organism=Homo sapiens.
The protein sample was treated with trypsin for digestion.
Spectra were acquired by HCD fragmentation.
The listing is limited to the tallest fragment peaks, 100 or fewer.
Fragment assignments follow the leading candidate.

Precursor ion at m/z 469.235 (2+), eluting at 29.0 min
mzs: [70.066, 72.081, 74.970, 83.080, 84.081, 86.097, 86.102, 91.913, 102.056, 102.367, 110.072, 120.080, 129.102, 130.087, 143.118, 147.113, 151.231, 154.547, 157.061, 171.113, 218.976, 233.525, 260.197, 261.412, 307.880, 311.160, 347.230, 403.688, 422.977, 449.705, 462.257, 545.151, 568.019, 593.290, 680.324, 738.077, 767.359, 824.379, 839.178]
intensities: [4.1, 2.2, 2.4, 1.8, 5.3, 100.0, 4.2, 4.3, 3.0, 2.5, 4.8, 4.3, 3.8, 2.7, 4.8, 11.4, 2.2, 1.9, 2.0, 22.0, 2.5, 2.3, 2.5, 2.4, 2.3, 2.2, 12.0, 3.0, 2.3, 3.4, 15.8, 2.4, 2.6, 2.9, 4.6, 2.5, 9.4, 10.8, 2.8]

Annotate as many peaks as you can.
84.081 immonium K-17
86.097 immonium L/I
129.102 y1-18
130.087 y1-17
143.118 a2
147.113 y1
171.113 b2
260.197 y2
347.230 y3
403.688 y8-18^2
462.257 y4
593.290 y5
680.324 y6
767.359 y7
824.379 y8

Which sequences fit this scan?
LGSSMN(+0.98)SIK
Posterior probability: 99%